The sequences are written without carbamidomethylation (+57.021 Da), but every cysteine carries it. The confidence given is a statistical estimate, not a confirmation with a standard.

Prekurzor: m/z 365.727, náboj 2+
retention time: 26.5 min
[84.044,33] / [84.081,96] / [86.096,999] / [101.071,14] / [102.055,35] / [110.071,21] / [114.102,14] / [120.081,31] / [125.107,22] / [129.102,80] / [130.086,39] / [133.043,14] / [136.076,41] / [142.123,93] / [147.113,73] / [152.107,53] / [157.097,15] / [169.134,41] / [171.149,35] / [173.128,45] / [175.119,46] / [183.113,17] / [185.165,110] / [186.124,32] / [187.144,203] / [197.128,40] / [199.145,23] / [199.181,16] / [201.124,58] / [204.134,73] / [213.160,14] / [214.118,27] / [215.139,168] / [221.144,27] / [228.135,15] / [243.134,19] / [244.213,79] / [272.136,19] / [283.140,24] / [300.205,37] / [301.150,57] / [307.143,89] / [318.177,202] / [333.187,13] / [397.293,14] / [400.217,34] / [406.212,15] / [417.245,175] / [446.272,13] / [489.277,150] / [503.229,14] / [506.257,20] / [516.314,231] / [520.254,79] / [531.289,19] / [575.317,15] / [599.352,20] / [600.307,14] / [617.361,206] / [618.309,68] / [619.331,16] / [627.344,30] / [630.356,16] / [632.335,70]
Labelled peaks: K-NH3 immonium at 84.08; L/I immonium at 86.10; y1-H2O at 129.10; y1-NH3 at 130.09; y1 at 147.11; internal-VV-CO at 171.15; internal-TV-CO at 173.13; internal-TV-H2O at 183.11; y2-H2O at 186.12; a2 at 187.14; b2-H2O at 197.13; internal-VV at 199.15; internal-TV at 201.12; y2 at 204.13; internal-VN at 214.12; b2 at 215.14; y3-NH3 at 301.15; y3 at 318.18; y4-NH3 at 400.22; y4 at 417.25; y5 at 516.31; y6-H2O at 599.35; y6 at 617.36
Proposed peptide: LTVVNGK [0.99]
Mods: none
Monoisotopic mass: 729.4385 Da
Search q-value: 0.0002
Another precursor seems to contribute: VGELTGR, charge 2, m/z 366.21; its peaks: b2 at 157.10; y1 at 175.12; y3 at 333.19; y4 at 446.27; y5 at 575.32; y6 at 632.34

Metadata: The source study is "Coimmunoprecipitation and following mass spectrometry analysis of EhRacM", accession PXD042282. Taxon: Entamoeba histolytica HM-1:IMSS. Sample details: strain: HM-1:IMSS; material: trophozoites; genotype: empty vector (pEhEx-HA mock); treatment: DSP crosslinking; medium: BIS medium; extract: anti-HA co-immunoprecipitation eluate. Proteins were proteolysed with trypsin. Instrument of acquisition: Orbitrap Fusion Lumos.